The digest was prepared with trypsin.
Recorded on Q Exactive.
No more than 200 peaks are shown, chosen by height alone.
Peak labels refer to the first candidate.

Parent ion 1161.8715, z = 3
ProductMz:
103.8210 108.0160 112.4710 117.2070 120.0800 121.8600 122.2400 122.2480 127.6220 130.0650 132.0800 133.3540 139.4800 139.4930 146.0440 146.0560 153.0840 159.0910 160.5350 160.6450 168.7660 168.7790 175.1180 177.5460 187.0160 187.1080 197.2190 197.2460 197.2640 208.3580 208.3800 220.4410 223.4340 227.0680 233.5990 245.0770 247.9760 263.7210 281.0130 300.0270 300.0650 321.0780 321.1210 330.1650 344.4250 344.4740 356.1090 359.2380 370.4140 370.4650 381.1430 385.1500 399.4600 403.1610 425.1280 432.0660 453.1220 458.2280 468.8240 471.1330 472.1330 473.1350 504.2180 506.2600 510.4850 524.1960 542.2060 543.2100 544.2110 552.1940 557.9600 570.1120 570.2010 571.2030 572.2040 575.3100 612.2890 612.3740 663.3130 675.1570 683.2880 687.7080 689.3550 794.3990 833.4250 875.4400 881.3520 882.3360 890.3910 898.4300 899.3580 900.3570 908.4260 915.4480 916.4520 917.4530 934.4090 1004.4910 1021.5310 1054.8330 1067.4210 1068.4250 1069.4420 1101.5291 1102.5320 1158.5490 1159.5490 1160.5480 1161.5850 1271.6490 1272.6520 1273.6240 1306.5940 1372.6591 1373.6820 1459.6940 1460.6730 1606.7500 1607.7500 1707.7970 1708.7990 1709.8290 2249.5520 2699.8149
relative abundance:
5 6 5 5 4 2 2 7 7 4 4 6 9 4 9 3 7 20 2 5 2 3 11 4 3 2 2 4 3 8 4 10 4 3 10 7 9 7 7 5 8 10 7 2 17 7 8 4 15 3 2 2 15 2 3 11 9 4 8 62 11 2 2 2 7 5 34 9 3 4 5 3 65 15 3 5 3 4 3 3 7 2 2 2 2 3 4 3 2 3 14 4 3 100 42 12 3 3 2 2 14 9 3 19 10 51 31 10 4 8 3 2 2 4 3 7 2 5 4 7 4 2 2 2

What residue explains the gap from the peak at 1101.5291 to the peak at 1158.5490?
They sit 57.0199 apart, and that matches glycine (G) (residue mass 57.0215).

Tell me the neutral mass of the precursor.
Taking the proton mass 1.00728 off the m/z and then multiplying by 3 gives 3482.593 Da.

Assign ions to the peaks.
175.1180 = y1 +R, 359.2380 = y3 +AL, 575.3100 = y5 +TD, 689.3550 = y6 +N, 915.4480 = y8 +PE, 458.2280 = y8 2+, 1101.5291 = y9 +W, 1158.5490 = y10 +G, 227.0680 = b2 +[-17.0265]-QD, 356.1090 = b3 +E, 471.1330 = b4 +D, 570.2010 = b5 +V, 683.2880 = b6 +L, 899.3580 = b8 +DT, 898.4300 = y8-NH3, 453.1220 = b4-H2O, 552.1940 = b5-H2O, 881.3520 = b8-H2O, 882.3360 = b8-NH3, 1067.4210 = b9-H2O, 542.2060 = a5, 245.0770 = internal-DE, 330.1650 = internal-LDT, 385.1500 = internal-DTW-H2O, 403.1610 = internal-DTW, 120.0800 = immonium F, 159.0910 = immonium W, 472.1330 = b4 13C, 473.1350 = b4 13C2, 543.2100 = a5 13C, 544.2110 = a5 13C2, 571.2030 = b5 13C, 572.2040 = b5 13C2, 900.3570 = b8 13C, 916.4520 = y8 13C, 917.4530 = y8 13C2, 1068.4250 = b9-H2O 13C, 1102.5320 = y9 13C, 1159.5490 = y10 13C, 1160.5480 = y10 13C2

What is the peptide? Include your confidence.
[-17.0265]-QDEDVLDTWFSSALWTFSTLGWPENTDALR 99%

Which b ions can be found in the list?
b2, b3, b4, b5, b6 and b8.

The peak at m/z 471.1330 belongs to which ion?
m/z 471.1330 is due to b4, that is, the first 4 residues (QDED), charge 1+.